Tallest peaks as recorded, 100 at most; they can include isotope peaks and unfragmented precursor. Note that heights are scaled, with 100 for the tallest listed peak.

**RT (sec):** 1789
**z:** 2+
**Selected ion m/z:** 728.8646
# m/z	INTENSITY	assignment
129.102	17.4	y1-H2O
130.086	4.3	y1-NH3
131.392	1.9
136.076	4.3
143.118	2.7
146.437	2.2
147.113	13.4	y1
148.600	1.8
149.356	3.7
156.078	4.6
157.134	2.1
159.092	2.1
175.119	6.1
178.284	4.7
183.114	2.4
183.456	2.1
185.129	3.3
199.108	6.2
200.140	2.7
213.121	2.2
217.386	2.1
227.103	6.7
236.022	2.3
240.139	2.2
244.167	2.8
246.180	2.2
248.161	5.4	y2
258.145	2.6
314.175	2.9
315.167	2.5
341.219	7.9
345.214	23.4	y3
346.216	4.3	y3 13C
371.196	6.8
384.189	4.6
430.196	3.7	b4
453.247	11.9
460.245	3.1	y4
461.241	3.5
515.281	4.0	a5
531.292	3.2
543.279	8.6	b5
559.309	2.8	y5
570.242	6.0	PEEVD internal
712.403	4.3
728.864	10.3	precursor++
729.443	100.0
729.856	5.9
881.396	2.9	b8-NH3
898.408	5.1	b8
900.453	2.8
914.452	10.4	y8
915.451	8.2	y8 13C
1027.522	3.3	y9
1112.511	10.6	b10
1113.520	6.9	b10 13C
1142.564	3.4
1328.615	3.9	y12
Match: KGDELPEEVDPTK
Confidence: 98%
Mods: none
Molecular formula: C62H101N15O25
Cleavages seen: 8 of 12
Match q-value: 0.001

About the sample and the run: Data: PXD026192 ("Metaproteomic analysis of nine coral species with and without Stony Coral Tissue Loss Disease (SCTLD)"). Coral skeleton with tissue was lysed in 5% SDS by brushing and tip sonication, then reduced (DTT), alkylated (CAA) and trypsin-digested on micro S-traps; label-free bottom-up LC-MS/MS on an Orbitrap Fusion Lumos. The sample: organism: Pseudodiploria strigosa; material: coral nubbin (tissue with skeleton). Proteins were subjected to digestion with trypsin. MS instrument: Orbitrap Fusion Lumos.